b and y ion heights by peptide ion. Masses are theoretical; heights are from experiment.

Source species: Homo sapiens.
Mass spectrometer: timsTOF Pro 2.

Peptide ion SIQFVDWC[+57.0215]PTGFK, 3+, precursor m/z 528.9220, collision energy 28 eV
329.182 | 82 <b3>
452.250 | 58 <y4>
549.303 | 100 <y5>
575.319 | 67 <b5>
690.346 | 26 <b6>
692.821 | 72 <y11^2>
709.334 | 96 <y6>
876.425 | 53 <b7>
895.413 | 42 <y7>
1010.440 | 29 <y8>

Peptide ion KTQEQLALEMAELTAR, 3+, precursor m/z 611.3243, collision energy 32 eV
347.204 | 30 <y3>
396.208 | 34 <y7^2>
460.288 | 35 <y4>
487.251 | 32 <b4>
517.271 | 36 <y9^2>
521.282 | 51 <b9^2>
586.803 | 33 <b10^2>
589.330 | 57 <y5>
615.310 | 44 <b5>
622.321 | 42 <b11^2>
660.367 | 100 <y6>
728.394 | 23 <b6>
791.408 | 67 <y7>
799.431 | 56 <b7>
912.515 | 10 <b8>
920.451 | 23 <y8>
1033.535 | 17 <y9>
1041.557 | 45 <b9>
1104.572 | 14 <y10>
1172.598 | 29 <b10>